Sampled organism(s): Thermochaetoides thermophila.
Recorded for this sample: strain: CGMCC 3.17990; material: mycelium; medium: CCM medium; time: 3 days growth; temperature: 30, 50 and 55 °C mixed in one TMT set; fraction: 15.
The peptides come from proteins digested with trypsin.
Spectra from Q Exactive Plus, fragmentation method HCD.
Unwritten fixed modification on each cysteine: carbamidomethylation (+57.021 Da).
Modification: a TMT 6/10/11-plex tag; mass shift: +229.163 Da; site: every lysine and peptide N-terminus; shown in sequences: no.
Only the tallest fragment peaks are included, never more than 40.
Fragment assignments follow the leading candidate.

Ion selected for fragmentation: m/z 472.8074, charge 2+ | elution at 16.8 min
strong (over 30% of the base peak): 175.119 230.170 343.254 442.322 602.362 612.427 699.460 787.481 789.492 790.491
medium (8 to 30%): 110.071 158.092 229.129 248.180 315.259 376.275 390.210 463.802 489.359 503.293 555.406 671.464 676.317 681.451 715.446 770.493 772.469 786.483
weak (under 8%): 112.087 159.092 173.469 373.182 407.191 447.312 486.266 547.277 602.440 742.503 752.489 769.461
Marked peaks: 112.087 imm R-NH3 | 158.092 y1-NH3 | 175.119 y1 | 229.129 y2-NH3 | 230.170 intact tag | 315.259 a1 | 343.254 b1 | 373.182 y4-NH3 | 390.210 y4 | 442.322 b2 | 463.802 precursor-H2O 2+ | 486.266 y5-NH3 | 503.293 y5 | 555.406 b3 | 602.362 y6 | 612.427 b4 | 671.464 a5 | 681.451 b5-H2O | 699.460 b5 | 742.503 a6 | 752.489 b6-H2O | 770.493 b6
Suggested sequence: IVLGSAR
Estimated confidence: 0.90
Other possibilities: LVIGSAR (confidence 0.05)
The I/L forms fit the peaks equally well.
PTMs: only the fixed ones
Error: -1.6 ppm
Cleavages seen: 6 of 6
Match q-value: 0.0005
Neutral mass: 943.600 Da
Residues whose order the peaks leave open: none